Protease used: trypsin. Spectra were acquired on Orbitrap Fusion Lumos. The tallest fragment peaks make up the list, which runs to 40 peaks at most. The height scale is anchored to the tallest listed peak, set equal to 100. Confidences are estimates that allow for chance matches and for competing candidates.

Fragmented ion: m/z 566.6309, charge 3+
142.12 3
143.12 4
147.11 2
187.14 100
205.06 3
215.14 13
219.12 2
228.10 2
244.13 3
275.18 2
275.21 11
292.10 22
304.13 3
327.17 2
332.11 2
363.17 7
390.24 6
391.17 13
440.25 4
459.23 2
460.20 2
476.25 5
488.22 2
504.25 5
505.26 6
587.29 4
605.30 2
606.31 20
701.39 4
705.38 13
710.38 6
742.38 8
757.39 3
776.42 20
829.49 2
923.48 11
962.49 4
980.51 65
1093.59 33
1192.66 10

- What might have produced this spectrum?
  TISGM(ox)VLGFAVTDDKK (0.99)

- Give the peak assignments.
  187.14: a2, 980.51: y9, 1093.59: y10, 292.10: internal SGM(ox), 776.42: y7, 606.31: y5, 705.38: y6, 215.14: b2, 391.17: internal SGM(ox)V, 923.48: y8, 275.21: y2, 1192.66: y11, 742.38: y14^2+, 505.26: y4, 710.38: y14-CH4SO^2+, 390.24: y3, 962.49: y9-H2O, 587.29: b6-H2O, 304.13: internal GM(ox)V, 757.39: b8-H2O, 205.06: internal GM(ox), 244.13: y4-H2O^2+, 605.30: b6, 488.22: b5-H2O, 460.20: internal TDDK, 147.11: y1, 332.11: internal TDD

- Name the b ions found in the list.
  b2 and b6.

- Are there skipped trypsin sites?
  1 left uncut: after K15.

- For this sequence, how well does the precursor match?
  Using the theoretical m/z of 566.6308, one obtains an error of +0.2 ppm.